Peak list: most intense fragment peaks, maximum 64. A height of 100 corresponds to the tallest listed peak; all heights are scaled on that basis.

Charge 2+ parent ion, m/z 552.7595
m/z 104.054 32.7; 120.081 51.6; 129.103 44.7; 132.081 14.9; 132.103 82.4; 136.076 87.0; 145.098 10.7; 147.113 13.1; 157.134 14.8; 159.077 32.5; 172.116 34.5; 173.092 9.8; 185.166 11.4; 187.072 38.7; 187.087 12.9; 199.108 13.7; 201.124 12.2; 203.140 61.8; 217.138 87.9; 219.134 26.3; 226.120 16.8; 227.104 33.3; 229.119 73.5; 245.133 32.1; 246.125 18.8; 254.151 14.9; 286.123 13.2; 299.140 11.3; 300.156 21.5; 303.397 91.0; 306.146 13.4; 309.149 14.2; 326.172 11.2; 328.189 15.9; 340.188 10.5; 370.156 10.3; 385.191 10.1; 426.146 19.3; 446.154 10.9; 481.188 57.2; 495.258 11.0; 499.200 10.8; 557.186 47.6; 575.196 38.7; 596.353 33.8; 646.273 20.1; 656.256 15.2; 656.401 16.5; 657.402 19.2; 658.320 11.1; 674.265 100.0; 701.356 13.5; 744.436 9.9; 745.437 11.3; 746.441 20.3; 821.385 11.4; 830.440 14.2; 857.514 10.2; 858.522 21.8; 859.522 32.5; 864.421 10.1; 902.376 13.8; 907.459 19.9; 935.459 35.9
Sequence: EC(cam)GPMVLDAL
Conf.: 0.75
Also possible: none found
Precursor neutral mass: 1103.504 Da
Assignments:
imm M	104.054
y1	132.103
y2	203.140
int. GPM	286.123
y3-H2O	300.156
int. VLD	328.189
int. GPMV	385.191
b4-H2O	426.146
int. C(cam)GPM	446.154
b5-H2O	557.186
b5	575.196
a6	646.273
b6-H2O	656.256
b6	674.265
b8	902.376

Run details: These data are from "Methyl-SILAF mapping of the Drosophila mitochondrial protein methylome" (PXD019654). Source species: Drosophila melanogaster. Proteins were cut into peptides with trypsin. Ion dissociation was performed by HCD.